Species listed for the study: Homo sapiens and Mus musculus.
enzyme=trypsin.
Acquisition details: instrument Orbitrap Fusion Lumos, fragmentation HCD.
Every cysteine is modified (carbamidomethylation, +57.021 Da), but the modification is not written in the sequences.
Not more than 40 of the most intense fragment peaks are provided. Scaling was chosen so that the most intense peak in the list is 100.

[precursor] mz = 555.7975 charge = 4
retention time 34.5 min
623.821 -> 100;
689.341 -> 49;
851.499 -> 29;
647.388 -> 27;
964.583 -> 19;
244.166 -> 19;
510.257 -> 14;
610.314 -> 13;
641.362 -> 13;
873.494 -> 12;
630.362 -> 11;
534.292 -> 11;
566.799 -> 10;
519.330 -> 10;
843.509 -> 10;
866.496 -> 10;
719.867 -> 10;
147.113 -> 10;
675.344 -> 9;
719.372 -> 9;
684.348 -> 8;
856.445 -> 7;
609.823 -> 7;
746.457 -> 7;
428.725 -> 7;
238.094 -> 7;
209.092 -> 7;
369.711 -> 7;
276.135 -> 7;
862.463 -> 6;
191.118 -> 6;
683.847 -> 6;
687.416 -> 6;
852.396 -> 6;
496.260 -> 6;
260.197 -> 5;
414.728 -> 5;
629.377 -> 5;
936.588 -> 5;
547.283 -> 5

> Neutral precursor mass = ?
Subtract 1.00728 from the m/z and multiply the result by 4: 2219.161 Da.

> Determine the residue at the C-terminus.
Lysine (K).

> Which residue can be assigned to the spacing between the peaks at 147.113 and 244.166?
Taking the difference yields 97.053, in agreement with proline (P), residue mass 97.053.

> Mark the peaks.
y1 +K at 147.11, y2 +P at 244.17, y4 +FK at 519.33, y5 +Q at 647.39, y6 +V at 746.46, y7 +P at 843.51, b7 at 856.45, b7++ at 428.73, b8++ +Y at 510.26, b9++ +I at 566.80, b10++ +N at 623.82, b11++ +M at 689.34, y5-NH3 at 630.36, internal QF at 276.14

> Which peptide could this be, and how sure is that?
YSLRAQHYINMPVQFKPK
Est. probability: 99%
Close rivals: none found

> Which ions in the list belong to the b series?
b7, b8, b9, b10 and b11.

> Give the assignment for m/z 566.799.
m/z 566.799 is b9++: the first 9 residues (YSLRAQHYI), charge 2+.

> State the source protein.
Centrosomal protein of 192 kDa (CEP192, Q8TEP8, Homo sapiens), residues 2489 to 2506.